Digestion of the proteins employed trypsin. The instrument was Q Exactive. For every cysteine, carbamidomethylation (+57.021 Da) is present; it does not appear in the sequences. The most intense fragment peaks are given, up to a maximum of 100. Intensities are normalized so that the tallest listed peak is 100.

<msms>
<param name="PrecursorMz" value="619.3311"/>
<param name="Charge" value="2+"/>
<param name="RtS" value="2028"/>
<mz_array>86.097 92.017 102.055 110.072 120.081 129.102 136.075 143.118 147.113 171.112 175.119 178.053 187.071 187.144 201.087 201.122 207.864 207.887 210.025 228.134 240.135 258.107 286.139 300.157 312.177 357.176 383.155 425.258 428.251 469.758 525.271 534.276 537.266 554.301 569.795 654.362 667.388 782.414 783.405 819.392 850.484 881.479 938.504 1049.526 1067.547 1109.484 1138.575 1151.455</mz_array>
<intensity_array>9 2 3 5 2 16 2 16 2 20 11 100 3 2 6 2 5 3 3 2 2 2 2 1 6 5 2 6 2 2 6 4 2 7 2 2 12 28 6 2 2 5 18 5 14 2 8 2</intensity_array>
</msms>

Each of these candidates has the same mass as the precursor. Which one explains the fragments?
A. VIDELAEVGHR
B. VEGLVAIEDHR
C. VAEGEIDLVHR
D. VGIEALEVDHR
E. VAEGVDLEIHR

Choose E, VAEGVDLEIHR. For the b and y ions, the match counts are 4 for A, 5 for B, 12 for C, 4 for D and 16 for E.

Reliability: 99%
Peaks accounted for:
- y6, 782.414
- b2, 171.112
- y8, 938.504
- a2, 143.118
- y9, 1067.547
- y5, 667.388
- y1, 175.119
- immonium L/I, 86.097
- y10, 1138.575
- y4, 554.301
- y3, 425.258
- y9-H2O^2, 525.271
- y2, 312.177
- int. AE, 201.087
- b4, 357.176
- y7, 881.479
- y9-H2O, 1049.526
- immonium H, 110.072
- y9^2, 534.276
- immonium E, 102.055
- int. EG, 187.071
- y10^2, 569.795
- y8^2, 469.758
- int. AEG, 258.107
- int. EGV, 286.139
- b3, 300.157